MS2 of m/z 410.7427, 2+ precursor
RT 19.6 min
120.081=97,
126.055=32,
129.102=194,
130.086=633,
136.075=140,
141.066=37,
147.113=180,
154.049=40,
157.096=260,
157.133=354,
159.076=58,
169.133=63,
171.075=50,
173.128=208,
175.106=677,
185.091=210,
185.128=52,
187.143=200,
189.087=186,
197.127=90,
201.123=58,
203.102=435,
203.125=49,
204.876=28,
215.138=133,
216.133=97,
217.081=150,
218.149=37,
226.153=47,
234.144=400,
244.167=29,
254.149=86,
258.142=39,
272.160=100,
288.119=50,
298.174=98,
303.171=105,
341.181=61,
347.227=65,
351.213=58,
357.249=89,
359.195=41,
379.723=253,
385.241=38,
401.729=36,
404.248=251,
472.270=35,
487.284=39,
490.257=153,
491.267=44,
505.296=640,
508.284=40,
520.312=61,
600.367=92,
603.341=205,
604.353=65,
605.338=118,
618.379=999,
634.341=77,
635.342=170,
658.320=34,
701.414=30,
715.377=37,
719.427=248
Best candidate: TTLTGLSK, 99%
PTMs: none
Calculated mass: 819.4702 Da
Precursor error: +0.8 ppm
Explained intensity: 66%
Bonds covered: 7 of 7
From protein: DeHydrogenases, Short chain (dhs-13, O16619)
Location: 166-173
Species: Caenorhabditis elegans
Observed mass: 819.471 Da
Order not fixed by the main ion series: none
Peak labels:
120.081=97 = unknown,
126.055=32 = unknown,
129.102=194 = y(1)-H2O,
130.086=633 = y(1)-NH3,
136.075=140 = unknown,
141.066=37 = TG-H2O internal,
147.113=180 = y(1),
154.049=40 = unknown,
157.096=260 = unknown,
157.133=354 = unknown,
159.076=58 = TG internal,
169.133=63 = unknown,
171.075=50 = unknown,
173.128=208 = LS-CO internal,
175.106=677 = a(2),
185.091=210 = b(2)-H2O,
185.128=52 = unknown,
187.143=200 = TL-CO internal,
189.087=186 = unknown,
197.127=90 = TL-H2O internal,
201.123=58 = LS internal,
203.102=435 = b(2),
203.125=49 = unknown,
204.876=28 = unknown,
215.138=133 = TL internal,
216.133=97 = y(2)-H2O,
217.081=150 = unknown,
218.149=37 = unknown,
226.153=47 = unknown,
234.144=400 = y(2),
244.167=29 = unknown,
254.149=86 = LTG-H2O internal,
258.142=39 = GLS internal,
272.160=100 = LTG internal,
288.119=50 = unknown,
298.174=98 = b(3)-H2O,
303.171=105 = unknown,
341.181=61 = unknown,
347.227=65 = y(3),
351.213=58 = y(7)-H2O++,
357.249=89 = unknown,
359.195=41 = unknown,
379.723=253 = unknown,
385.241=38 = LTGL internal,
401.729=36 = unknown,
404.248=251 = y(4),
472.270=35 = unknown,
487.284=39 = y(5)-H2O,
490.257=153 = unknown,
491.267=44 = unknown,
505.296=640 = y(5),
508.284=40 = unknown,
520.312=61 = unknown,
600.367=92 = y(6)-H2O,
603.341=205 = unknown,
604.353=65 = unknown,
605.338=118 = unknown,
618.379=999 = y(6),
634.341=77 = unknown,
635.342=170 = unknown,
658.320=34 = unknown,
701.414=30 = y(7)-H2O,
715.377=37 = unknown,
719.427=248 = y(7)

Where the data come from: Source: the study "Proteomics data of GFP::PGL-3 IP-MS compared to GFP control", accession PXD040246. Biological source: Caenorhabditis elegans. Sample details: material: embryos; treatment: heat stress (26 °C); extract: GFP-Trap immunoprecipitation. The proteins were cleaved with trypsin. Spectra were acquired by HCD fragmentation; the instrument was Orbitrap Exploris 480.